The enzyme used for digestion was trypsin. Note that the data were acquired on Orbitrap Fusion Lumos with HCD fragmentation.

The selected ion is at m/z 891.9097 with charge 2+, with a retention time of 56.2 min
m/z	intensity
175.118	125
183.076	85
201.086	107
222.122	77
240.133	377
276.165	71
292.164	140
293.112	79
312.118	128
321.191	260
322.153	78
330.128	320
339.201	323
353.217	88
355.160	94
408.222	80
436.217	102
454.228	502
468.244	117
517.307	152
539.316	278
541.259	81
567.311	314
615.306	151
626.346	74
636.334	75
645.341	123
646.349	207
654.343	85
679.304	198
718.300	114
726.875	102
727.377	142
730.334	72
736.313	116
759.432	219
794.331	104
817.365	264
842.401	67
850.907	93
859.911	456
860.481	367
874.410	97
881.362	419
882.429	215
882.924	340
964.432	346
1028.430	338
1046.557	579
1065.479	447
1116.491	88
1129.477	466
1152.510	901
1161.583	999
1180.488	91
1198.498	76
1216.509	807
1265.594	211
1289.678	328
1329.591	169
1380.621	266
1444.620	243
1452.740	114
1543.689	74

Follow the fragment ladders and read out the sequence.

The precursor ion at m/z 891.9097 carries charge 2+, so its neutral mass is 1781.805 Da.

Starting from water plus a proton (19.018), the y series reads from the C-terminus:
y1 175.118: +156.100 = R
y2 322.153: +147.035 = M(+15.99)
y 679.304: +357.151 = a gap, not read here
y 794.331: +115.027 = D
y 881.362: +87.031 = S
y 1028.430: +147.068 = F
y 1129.477: +101.047 = T
y 1216.509: +87.032 = S
y 1329.591: +113.082 = L/I
y 1444.620: +115.029 = D
y 1543.689: +99.069 = V
Delta (MH+ - last y): 239.12 = a gap, not read here

b ladder, read from the N-terminal end, beginning with a proton (1.007):
b 240.133: +239.126 = a gap, not read here
b 339.201: +99.068 = V
b 454.228: +115.027 = D
b 567.311: +113.083 = L/I
b 654.343: +87.032 = S

Putting the steps together: (239.126 Da)VDLSTFSD(357.151 Da)M(ox)R. This is not a full sequence. Leu and Ile weigh the same, so both are written L.

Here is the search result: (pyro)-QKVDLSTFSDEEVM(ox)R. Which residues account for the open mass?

(pyro)-QK accounts for the 239.126 gap (calc. 239.127).
EEV accounts for the 357.151 gap (calc. 357.154).
Calculated mass 1781.814 Da; observed 1781.805 Da.

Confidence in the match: near certain, 99%
Peak labels: y1 175.118, y2 322.153, y5 679.304, y6 794.331, y7 881.362, y8 1028.430, y9 1129.477, y10 1216.509, y11 1329.591, y12 1444.620, y13 1543.689, b2 240.133, b3 339.201, b4 454.228, b5 567.311, b6 654.343, y5-CH4SO 615.306, y6-CH4SO 730.334, y7-CH4SO 817.365, y8-CH4SO 964.432, y9-CH4SO 1065.479, y10-CH4SO 1152.510, y10-H2O 1198.498, y11-CH4SO 1265.594, y12-CH4SO 1380.621, b2-H2O 222.122, b3-H2O 321.191, b4-H2O 436.217, b6-H2O 636.334, a5 539.316, a6 626.346, precursor-CH4SO++ 859.911